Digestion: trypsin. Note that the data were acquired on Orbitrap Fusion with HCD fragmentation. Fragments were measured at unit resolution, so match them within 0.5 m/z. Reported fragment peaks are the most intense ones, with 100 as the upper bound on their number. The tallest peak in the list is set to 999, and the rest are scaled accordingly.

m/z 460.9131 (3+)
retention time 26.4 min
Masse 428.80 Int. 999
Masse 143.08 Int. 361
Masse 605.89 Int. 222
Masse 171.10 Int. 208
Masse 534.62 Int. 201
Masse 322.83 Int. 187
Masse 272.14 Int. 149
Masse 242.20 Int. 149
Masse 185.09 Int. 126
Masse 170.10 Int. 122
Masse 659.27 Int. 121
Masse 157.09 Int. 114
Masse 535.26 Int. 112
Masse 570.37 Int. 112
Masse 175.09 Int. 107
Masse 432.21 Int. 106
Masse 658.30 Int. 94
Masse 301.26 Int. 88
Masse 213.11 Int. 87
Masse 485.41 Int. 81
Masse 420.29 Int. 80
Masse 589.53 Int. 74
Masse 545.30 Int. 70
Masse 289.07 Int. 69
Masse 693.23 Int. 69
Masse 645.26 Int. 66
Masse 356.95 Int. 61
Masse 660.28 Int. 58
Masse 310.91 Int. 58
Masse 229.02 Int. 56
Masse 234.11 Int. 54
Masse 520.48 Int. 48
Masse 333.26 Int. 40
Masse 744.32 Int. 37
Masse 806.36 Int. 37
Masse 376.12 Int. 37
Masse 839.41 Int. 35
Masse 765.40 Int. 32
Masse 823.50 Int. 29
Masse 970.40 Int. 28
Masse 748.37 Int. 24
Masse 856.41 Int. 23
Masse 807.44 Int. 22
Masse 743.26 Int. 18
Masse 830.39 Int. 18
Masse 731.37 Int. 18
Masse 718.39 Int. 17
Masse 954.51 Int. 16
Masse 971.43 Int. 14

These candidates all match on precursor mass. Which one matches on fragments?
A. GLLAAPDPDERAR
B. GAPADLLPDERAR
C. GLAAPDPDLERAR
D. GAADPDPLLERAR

It's C: GLAAPDPDLERAR. Count of matched b and y ions: 4 for A, 5 for B, 10 for C and 3 for D.

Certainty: 0.99
Annotation:
ion	m/z
a2	143.08
y1-H2O or b4++	157.09
b2	171.10
y1	175.09
y2-NH3	229.02
b3	242.20
y5++	322.83
y9+++	356.95
y7++	428.80
y9++	534.62
y10++	570.37
y11++	605.89
y7-NH3	839.41
y7	856.41